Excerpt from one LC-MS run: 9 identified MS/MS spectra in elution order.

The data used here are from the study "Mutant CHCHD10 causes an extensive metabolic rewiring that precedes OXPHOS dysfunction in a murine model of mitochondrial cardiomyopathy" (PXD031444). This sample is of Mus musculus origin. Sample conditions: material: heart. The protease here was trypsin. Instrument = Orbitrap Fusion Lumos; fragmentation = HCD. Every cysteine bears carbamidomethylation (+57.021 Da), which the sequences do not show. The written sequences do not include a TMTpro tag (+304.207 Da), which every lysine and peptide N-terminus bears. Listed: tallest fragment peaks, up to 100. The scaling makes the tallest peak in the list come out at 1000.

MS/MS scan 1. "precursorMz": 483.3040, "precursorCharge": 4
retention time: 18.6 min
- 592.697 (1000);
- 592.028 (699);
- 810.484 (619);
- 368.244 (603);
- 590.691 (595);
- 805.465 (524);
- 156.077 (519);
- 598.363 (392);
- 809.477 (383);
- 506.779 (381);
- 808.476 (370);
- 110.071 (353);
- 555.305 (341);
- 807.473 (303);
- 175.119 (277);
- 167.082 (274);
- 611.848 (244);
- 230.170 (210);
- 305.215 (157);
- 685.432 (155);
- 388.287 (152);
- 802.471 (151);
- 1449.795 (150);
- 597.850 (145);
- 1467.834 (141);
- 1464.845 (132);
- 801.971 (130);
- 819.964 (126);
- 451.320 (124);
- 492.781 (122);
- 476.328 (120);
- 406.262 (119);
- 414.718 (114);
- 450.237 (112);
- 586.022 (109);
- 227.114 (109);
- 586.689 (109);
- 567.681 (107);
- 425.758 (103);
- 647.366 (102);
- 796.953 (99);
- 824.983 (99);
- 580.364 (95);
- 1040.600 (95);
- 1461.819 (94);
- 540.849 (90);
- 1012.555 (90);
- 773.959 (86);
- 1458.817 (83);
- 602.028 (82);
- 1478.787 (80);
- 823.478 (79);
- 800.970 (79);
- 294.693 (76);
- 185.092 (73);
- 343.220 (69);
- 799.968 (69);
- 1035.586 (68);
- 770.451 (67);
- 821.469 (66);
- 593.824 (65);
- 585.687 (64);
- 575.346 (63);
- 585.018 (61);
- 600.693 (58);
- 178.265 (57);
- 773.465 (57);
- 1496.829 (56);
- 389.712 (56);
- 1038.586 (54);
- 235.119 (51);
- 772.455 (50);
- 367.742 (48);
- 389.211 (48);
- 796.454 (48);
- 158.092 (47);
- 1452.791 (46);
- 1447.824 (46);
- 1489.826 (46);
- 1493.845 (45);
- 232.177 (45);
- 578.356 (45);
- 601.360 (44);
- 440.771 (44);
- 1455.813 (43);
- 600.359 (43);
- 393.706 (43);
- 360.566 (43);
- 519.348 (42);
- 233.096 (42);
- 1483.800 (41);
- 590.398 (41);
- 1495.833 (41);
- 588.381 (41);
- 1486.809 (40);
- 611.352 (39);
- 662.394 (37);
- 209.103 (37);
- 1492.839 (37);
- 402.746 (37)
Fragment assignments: 175.119 y1, 368.244 y3++, 425.758 y4++, 406.262 b1, 519.348 b2, 476.328 b3++, 540.849 b4++, 598.363 b5++, 662.394 b6++, 158.092 y1-NH3, 590.398 y2-NH3, 305.215 whole tag
Matches:
  TIKEDQKR 0.90

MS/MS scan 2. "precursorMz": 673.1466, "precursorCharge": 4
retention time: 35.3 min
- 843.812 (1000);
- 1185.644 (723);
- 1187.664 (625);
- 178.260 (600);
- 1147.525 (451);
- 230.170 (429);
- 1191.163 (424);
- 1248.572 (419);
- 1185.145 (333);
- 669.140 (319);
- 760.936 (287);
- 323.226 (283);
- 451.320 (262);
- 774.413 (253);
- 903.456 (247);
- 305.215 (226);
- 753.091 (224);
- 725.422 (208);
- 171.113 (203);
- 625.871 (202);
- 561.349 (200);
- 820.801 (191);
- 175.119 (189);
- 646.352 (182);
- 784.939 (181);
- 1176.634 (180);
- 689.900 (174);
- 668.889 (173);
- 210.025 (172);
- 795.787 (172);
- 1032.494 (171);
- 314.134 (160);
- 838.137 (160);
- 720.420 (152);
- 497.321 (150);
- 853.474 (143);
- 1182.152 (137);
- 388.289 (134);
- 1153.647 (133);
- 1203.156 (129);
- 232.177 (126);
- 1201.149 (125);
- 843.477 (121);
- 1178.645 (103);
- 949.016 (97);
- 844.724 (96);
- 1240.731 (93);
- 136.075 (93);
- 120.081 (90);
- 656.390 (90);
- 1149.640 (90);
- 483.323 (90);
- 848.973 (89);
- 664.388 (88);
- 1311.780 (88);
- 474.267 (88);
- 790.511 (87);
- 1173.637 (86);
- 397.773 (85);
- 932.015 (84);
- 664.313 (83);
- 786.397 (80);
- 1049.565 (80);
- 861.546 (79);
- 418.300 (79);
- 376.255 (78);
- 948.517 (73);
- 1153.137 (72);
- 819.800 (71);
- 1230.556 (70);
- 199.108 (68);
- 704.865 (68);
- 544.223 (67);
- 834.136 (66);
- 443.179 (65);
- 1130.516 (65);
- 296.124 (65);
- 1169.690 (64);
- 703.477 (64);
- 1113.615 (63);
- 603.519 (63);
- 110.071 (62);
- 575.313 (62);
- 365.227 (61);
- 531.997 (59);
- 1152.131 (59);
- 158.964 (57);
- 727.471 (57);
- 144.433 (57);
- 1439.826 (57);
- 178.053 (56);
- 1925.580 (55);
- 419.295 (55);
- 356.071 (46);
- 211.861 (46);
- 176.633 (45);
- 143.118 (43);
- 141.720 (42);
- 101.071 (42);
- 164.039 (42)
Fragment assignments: 451.320 y1, 1169.690 y7, 1240.731 y8, 1311.780 y9, 656.390 y9++, 1439.826 y10, 720.420 y10++, 784.939 y11++, 848.973 y12++, 948.517 y14++, 397.773 b2++, 497.321 b4++, 561.349 b5++, 625.871 b6++, 689.900 b7++, 725.422 b8++, 760.936 b9++, 703.477 y3-NH3, 790.511 y4-NH3, 861.546 y5-NH3, 668.889 precursor-NH3++++, 101.071 imm(Q), 136.075 imm(Y), 305.215 whole tag, 669.140 precursor-NH3++++ 13C, 949.016 y14++ 13C
Matches:
  GKAQQEQAAYQASLRK 0.99

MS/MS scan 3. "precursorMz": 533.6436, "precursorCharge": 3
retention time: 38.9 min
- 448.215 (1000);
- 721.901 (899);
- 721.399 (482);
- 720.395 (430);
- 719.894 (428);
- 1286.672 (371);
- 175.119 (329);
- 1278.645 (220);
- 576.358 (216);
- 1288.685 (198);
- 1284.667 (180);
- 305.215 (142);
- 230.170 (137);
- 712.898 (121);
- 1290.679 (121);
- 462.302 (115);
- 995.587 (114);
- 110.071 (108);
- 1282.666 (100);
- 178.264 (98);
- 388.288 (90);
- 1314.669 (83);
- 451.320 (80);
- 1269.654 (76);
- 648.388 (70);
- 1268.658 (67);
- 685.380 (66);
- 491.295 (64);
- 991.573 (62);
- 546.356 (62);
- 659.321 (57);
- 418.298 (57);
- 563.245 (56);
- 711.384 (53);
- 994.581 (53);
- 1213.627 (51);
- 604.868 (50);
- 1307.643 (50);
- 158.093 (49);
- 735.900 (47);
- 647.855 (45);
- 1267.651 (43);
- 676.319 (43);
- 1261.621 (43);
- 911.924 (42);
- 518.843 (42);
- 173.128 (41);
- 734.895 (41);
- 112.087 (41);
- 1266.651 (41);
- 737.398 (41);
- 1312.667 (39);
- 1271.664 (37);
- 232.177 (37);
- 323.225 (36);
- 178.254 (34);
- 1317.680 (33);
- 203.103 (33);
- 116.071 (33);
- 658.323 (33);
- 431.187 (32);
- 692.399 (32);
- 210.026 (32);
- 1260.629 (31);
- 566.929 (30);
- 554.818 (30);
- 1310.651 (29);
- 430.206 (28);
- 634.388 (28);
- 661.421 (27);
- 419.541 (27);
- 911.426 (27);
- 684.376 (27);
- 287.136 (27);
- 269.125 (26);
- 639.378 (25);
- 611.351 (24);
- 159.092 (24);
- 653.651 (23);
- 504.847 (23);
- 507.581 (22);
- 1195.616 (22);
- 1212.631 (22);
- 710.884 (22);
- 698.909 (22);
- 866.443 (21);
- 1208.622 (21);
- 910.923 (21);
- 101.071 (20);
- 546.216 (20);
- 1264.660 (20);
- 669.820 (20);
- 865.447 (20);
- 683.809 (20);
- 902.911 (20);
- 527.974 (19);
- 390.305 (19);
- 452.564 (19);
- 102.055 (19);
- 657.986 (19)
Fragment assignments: 175.119 y1, 448.215 y4, 563.245 y5, 554.818 y7++, 491.295 b1, 462.302 b2++, 518.843 b3++, 576.358 b4++, 604.868 b5++, 648.388 b6++, 158.093 y1-NH3, 287.136 y2-NH3, 430.206 y4-H2O, 431.187 y4-NH3, 546.216 y5-NH3, 639.378 b6-H2O++, 661.421 internal KID, 102.055 imm(E), 112.087 imm(R-NH3), 159.092 imm(W), 305.215 whole tag
Matches:
  WKIDGSER 0.99

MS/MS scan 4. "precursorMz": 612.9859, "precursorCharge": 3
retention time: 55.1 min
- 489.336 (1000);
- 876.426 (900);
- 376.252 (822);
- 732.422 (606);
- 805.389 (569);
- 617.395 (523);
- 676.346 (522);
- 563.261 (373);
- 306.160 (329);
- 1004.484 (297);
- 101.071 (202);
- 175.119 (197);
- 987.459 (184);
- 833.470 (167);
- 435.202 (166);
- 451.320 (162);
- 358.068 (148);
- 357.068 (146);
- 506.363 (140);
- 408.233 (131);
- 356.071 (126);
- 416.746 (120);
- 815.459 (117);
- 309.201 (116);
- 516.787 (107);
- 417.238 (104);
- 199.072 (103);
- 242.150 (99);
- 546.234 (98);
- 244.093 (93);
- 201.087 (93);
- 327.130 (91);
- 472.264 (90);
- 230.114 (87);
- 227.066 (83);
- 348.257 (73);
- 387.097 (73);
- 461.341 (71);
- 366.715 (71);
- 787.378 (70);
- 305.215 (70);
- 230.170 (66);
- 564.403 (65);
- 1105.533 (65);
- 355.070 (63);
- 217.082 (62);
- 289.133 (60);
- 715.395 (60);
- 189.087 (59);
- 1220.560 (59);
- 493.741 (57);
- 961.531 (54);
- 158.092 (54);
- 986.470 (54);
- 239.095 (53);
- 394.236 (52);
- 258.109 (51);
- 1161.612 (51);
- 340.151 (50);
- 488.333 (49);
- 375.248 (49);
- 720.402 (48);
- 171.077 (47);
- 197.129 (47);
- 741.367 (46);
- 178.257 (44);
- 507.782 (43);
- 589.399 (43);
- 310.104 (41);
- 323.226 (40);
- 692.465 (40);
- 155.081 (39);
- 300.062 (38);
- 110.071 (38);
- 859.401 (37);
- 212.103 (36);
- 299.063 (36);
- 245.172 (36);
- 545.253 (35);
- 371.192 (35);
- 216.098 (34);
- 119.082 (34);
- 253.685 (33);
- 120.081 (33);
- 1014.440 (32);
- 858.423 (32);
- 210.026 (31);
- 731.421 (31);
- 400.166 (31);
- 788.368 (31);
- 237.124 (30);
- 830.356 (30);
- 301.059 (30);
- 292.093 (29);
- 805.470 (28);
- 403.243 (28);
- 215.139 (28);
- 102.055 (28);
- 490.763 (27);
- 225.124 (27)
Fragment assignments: 175.119 y1, 306.160 y2, 435.202 y3, 563.261 y4, 676.346 y5, 805.389 y6, 876.426 y7, 1004.484 y8, 1105.533 y9, 1220.560 y10, 376.252 b1, 489.336 b2, 617.395 b3, 732.422 b4, 833.470 b5, 961.531 b6, 1161.612 b8, 158.092 y1-NH3, 289.133 y2-NH3, 545.253 y4-H2O, 546.234 y4-NH3, 787.378 y6-H2O, 788.368 y6-NH3, 858.423 y7-H2O, 859.401 y7-NH3, 986.470 y8-H2O, 987.459 y8-NH3, 493.741 y8-H2O++, 715.395 b4-NH3, 815.459 b5-H2O, 348.257 a1, 461.341 a2, 589.399 a3, 805.470 a5, 189.087 internal DT-CO, 199.072 internal DT-H2O, 201.087 internal AE, 212.103 internal TQ-H2O, 216.098 internal QD-CO, 217.082 internal DT, 230.114 internal TQ, 242.150 internal LQ, 244.093 internal QD, 258.109 internal QE, 371.192 internal EIQ, 101.071 imm(Q), 102.055 imm(E), 305.215 whole tag
Matches:
  ALQDTQAEIQEMR 0.99

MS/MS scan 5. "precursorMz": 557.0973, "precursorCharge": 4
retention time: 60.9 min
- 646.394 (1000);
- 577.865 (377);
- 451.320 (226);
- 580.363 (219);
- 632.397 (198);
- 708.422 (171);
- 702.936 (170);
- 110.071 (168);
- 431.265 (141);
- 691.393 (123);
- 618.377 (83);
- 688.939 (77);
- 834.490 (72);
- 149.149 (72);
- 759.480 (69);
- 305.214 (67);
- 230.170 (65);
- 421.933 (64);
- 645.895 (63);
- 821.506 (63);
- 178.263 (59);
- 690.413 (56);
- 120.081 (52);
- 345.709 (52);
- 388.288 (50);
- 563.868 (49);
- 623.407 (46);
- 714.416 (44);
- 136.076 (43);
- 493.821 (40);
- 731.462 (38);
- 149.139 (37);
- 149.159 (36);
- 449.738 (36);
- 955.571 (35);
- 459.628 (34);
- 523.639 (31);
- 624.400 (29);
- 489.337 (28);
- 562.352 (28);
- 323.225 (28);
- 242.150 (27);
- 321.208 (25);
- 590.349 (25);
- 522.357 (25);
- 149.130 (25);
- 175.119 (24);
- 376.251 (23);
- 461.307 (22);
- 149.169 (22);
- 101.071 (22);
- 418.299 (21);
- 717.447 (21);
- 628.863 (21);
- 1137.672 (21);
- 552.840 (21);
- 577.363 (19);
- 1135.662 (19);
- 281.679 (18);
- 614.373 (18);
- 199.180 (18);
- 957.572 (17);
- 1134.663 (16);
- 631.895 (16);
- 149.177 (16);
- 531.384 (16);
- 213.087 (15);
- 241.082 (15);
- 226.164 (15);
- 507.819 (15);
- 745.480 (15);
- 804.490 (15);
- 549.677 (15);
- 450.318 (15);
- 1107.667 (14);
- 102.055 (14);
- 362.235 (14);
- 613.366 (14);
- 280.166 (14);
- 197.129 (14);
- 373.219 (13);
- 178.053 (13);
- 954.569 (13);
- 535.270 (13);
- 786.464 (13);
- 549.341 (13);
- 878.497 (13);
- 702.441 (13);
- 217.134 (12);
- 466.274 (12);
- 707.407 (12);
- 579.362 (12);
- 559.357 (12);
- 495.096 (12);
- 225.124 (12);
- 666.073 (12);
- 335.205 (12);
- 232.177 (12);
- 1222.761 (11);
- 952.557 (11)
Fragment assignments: 451.320 y1, 226.164 y1++, 580.363 y2, 708.422 y3, 821.506 y4, 376.251 b1, 489.337 b2, 618.377 b3, 717.447 b4, 493.821 b6++, 577.865 b8++, 646.394 b9++, 431.265 b9+++, 702.936 b10++, 759.480 b11++, 549.341 b12+++, 562.352 y2-H2O, 281.679 y2-H2O++, 690.413 y3-H2O, 691.393 y3-NH3, 345.709 y3-H2O++, 552.840 precursor-NH3++++, 242.150 internal LQ, 101.071 imm(Q), 102.055 imm(E), 110.071 imm(H), 305.214 whole tag, 549.677 b12+++ 13C
Matches:
  ALEVIRPAHILQEK 0.99

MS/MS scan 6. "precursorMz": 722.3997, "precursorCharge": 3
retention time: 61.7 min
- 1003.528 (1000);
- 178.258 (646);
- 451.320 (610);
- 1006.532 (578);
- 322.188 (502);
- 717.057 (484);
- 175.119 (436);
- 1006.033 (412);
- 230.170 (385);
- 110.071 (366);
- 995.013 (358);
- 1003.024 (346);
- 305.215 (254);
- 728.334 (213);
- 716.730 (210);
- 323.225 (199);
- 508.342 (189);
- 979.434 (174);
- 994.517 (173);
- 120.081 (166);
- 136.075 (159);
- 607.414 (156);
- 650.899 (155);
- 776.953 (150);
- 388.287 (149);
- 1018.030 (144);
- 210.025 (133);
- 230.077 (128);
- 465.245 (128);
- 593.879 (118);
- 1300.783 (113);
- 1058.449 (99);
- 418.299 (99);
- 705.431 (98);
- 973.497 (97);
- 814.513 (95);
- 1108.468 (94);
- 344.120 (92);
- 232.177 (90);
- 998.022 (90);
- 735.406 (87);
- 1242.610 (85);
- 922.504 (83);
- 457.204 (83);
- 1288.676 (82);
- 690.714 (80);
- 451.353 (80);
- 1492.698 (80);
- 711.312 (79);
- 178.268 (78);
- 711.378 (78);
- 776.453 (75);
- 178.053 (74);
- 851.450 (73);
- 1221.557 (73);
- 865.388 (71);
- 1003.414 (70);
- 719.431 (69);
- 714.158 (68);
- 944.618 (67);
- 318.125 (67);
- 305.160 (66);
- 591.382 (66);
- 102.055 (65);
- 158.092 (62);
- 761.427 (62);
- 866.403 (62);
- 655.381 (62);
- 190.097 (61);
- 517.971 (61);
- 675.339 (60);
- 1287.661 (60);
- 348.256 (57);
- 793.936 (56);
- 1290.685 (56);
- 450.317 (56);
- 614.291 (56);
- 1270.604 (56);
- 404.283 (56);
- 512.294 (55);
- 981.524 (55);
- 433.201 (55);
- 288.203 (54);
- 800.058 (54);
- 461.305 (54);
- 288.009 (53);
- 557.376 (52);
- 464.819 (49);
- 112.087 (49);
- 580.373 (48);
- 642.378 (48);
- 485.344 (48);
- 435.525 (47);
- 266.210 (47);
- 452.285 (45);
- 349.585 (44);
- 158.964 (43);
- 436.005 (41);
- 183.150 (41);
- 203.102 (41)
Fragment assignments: 175.119 y1, 322.188 y2, 614.291 y4, 728.334 y5, 865.388 y6, 433.201 y6++, 979.434 y7, 1108.468 y8, 1221.557 y9, 1492.698 y12, 418.299 b1, 944.618 b6, 593.879 b8++, 1300.783 b9, 650.899 b9++, 719.431 b10++, 776.453 b11++, 922.504 b13++, 158.092 y1-NH3, 305.160 y2-NH3, 711.312 y5-NH3, 557.376 b2-NH3, 814.513 b5-NH3, 642.378 b9-NH3++, 716.730 precursor-NH3+++, 102.055 imm(E), 110.071 imm(H), 112.087 imm(R-NH3), 120.081 imm(F), 136.075 imm(Y), 305.215 whole tag
Matches:
  LRVTGLLENHNYEFR 0.99

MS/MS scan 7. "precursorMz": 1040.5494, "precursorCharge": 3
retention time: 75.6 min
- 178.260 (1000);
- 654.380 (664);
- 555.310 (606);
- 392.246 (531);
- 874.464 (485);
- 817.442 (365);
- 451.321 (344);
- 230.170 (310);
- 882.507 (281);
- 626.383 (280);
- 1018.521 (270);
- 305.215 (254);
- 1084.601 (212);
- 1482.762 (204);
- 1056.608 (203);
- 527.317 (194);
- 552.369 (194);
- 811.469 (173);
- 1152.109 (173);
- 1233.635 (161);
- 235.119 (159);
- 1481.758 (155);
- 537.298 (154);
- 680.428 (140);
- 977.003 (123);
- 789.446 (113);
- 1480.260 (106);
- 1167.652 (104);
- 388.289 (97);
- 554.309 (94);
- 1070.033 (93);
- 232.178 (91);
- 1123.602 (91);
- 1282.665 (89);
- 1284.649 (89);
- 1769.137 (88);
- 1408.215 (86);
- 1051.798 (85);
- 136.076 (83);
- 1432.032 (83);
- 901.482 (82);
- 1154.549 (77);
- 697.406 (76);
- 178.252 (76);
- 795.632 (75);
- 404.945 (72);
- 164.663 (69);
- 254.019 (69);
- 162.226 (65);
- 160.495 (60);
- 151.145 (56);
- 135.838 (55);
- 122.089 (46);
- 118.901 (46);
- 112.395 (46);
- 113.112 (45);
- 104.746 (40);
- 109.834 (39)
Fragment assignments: 451.321 y1, 552.369 y2, 680.428 y3, 811.469 y4, 882.507 y5, 1167.652 y7, 1018.521 y14++, 1123.602 y16++, 1152.109 y17++, 1233.635 y18++, 392.246 b1, 555.310 b2, 654.380 b3, 817.442 b4, 874.464 b5, 1084.601 b7, 977.003 b14++, 1070.033 b15++, 1284.649 b19++, 537.298 b2-H2O, 527.317 a2, 626.383 a3, 789.446 a4, 1056.608 a7, 235.119 internal PH, 136.076 imm(Y), 305.215 whole tag
Matches:
  SYVYGPIPHTFDRDWVAMQTK 0.99

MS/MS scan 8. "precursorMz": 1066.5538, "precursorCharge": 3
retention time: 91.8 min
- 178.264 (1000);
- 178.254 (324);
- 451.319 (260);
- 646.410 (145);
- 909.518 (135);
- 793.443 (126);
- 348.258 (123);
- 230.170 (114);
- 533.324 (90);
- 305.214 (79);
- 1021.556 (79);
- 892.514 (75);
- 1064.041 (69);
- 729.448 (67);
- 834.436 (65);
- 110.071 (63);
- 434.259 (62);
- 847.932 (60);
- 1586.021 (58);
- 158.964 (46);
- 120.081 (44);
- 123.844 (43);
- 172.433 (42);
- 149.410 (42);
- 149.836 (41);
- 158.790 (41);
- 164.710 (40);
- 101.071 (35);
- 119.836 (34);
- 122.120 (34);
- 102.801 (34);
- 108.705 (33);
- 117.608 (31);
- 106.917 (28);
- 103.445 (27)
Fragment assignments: 451.319 y1, 909.518 y5, 434.259 b1, 533.324 b2, 646.410 b3, 793.443 b4, 892.514 b5, 1021.556 b6, 729.448 b4-CH4SO, 101.071 imm(Q), 110.071 imm(H), 120.081 imm(F), 305.214 whole tag
Matches:
  EVLM[+15.9949]VEVENVAHEDFQVTEEVK 0.90

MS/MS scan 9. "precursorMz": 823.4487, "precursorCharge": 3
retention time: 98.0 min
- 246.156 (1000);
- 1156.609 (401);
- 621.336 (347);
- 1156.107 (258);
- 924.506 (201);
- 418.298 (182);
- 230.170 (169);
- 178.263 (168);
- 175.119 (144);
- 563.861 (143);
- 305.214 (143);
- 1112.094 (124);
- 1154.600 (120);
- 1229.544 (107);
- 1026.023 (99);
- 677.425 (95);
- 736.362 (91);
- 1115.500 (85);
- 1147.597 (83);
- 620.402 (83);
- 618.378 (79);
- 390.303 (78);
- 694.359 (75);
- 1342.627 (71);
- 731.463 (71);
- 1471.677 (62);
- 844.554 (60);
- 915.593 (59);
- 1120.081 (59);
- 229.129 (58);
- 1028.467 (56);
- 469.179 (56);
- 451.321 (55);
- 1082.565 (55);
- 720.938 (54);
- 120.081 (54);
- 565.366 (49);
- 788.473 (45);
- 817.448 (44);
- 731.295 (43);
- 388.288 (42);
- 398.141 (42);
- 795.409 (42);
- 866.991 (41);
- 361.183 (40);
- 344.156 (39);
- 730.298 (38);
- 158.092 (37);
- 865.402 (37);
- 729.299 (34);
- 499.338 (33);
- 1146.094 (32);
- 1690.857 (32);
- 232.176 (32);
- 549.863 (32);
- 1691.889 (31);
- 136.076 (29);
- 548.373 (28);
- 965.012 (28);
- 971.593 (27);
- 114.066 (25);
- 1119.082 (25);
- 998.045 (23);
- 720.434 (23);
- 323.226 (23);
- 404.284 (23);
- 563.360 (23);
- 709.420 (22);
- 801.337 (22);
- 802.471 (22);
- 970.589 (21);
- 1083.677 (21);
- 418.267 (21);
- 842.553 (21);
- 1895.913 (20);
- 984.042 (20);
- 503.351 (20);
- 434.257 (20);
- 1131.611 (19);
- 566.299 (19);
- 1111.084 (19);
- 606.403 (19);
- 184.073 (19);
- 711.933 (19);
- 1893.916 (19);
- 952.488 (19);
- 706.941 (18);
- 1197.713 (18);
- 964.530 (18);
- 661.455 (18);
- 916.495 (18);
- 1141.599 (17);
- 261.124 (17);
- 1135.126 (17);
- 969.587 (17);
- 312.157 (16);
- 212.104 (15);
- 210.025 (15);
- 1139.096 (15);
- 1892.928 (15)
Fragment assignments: 175.119 y1, 246.156 y2, 361.183 y3, 621.336 y5, 736.362 y6, 865.402 y7, 1028.467 y8, 1115.500 y9, 1229.544 y10, 1342.627 y11, 1471.677 y12, 952.488 y13++, 1026.023 y14++, 418.298 b1, 565.366 b2, 499.338 b3++, 563.861 b4++, 620.402 b5++, 677.425 b6++, 720.938 b7++, 802.471 b8++, 866.991 b9++, 924.506 b10++, 998.045 b11++, 1112.094 b13++, 158.092 y1-NH3, 229.129 y2-NH3, 344.156 y3-NH3, 711.933 b7-H2O++, 1139.096 b14-NH3++, 390.303 a1, 817.448 precursor-H2O+++, 709.420 internal FKE, 120.081 imm(F), 136.076 imm(Y), 305.214 whole tag
Matches:
  IFKELNSYEDFLDAR 0.99